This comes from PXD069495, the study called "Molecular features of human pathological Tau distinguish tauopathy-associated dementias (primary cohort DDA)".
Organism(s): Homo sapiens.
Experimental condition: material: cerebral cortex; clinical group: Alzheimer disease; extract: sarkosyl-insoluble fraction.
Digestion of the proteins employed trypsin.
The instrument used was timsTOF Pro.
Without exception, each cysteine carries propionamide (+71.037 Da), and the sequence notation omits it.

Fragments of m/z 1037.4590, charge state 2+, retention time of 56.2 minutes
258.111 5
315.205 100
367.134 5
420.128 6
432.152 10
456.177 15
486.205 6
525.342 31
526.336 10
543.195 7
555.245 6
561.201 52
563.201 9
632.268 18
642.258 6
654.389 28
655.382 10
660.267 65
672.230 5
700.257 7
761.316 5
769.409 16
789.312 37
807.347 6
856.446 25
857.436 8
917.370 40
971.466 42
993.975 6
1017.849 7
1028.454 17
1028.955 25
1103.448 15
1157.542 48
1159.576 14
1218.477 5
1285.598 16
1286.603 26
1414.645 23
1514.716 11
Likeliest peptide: AADCEVEQWDSDEPIPAK
Match confidence: 0.99
Elemental formula: C88H132N22O34S | Share of listed intensity explained: 80% | Cleavages seen: 12 of 17 | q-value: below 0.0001 | Protein match: Glyoxylate reductase/hydroxypyruvate reductase (GRHPR, Q9UBQ7) | Residues: 26-43 | Taxon: Homo sapiens | Observed mass: 2072.903 Da | Stretches of unproven order: A1-D3, P14-I15, P16-K18
Fragment ions: 315.205 [y3], 525.342 [y5], 654.389 [y6], 769.409 [y7], 856.446 [y8], 971.466 [y9], 1157.542 [y10], 1285.598 [y11], 1414.645 [y12], 258.111 [b3], 432.152 [b4], 561.201 [b5], 660.267 [b6], 789.312 [b7], 917.370 [b8], 1103.448 [b9], 1218.477 [b10], 543.195 [b5-H2O], 642.258 [b6-H2O], 632.268 [a6], 761.316 [a7], 1028.454 [parent-H2O^2+], 1028.955 [parent-NH3^2+]